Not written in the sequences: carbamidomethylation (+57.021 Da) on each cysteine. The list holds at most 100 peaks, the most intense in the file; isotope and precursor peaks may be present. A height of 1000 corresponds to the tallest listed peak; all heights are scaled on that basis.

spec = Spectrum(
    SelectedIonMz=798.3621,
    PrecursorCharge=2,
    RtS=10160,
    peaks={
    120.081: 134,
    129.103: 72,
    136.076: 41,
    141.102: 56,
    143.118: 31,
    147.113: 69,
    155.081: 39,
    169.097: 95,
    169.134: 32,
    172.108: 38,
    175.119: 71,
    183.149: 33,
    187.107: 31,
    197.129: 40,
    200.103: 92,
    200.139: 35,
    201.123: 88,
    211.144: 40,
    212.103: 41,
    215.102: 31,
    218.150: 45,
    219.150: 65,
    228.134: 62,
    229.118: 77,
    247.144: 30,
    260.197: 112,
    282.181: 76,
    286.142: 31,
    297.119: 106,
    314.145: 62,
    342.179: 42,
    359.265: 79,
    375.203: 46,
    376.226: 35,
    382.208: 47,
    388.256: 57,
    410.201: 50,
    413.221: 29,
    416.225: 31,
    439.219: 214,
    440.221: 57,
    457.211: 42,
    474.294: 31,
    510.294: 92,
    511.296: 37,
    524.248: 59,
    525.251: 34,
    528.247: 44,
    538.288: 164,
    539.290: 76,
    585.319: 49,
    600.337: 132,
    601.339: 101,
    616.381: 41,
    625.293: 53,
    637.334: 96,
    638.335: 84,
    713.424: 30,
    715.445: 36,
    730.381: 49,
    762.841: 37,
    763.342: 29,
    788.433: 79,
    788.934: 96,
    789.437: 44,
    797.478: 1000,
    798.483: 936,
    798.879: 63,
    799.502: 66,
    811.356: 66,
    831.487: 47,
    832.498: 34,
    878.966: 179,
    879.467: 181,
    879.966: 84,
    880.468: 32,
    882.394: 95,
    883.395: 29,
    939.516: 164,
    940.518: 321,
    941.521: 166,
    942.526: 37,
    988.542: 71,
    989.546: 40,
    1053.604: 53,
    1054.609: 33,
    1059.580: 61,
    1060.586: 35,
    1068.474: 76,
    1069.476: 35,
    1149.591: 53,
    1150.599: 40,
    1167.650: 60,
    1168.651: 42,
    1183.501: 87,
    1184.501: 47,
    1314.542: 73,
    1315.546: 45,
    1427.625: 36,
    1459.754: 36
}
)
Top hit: APLMDWAADTYGER (confidence 99%)
Mass error: +0.7 ppm
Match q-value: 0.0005
Measured neutral mass: 1594.710 Da
Specificity: one end was not made by the enzyme
Order taken from the database: A8-D9, Y11-E13
Fragment assignments: 882.394 = y8 | 169.097 = b2 | 1183.501 = y10 | 282.181 = b3 | 1068.474 = y9 | 1314.542 = y11 | 175.119 = y1 | 811.356 = y7 | 524.248 = y4 | 141.102 = a2 | 625.293 = y5 | 1184.501 = y10 M+1 | 1315.546 = y11 M+1 | 528.247 = b5 | 136.076 = imm(Y) | 762.841 = y13 2+ | 1427.625 = y12 | 1069.476 = y9 M+1 | 525.251 = y4 M+1 | 763.342 = y13 2+ M+1 | 413.221 = b4 | 883.395 = y8 M+1

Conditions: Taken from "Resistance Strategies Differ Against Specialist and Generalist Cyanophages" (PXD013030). Sample conditions: organism: Synechococcus; treatment: cyanophage infection. The protease here was trypsin. Fragmentation: HCD; instrument: Q Exactive.